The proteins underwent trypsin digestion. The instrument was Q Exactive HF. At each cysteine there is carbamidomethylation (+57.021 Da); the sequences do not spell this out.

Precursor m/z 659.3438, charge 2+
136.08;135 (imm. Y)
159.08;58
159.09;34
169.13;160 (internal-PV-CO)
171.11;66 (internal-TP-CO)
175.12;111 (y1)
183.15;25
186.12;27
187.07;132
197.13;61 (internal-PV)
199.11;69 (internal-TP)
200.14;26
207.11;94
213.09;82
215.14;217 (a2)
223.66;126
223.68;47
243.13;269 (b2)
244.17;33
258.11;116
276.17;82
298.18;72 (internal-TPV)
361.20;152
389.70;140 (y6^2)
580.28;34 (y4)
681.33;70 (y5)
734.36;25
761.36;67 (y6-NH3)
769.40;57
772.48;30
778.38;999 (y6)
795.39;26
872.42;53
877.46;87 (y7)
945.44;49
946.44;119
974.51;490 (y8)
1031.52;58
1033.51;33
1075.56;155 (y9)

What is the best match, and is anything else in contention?
IETPVPTQYNR
Estimated probability: 0.99

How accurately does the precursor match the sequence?
The calculated m/z comes out at 659.3435, for an error of +0.4 ppm.

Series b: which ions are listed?
b2.

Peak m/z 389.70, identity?
The signal at m/z 389.70 corresponds to y6^2, namely the last 6 residues (PTQYNR), charge 2+.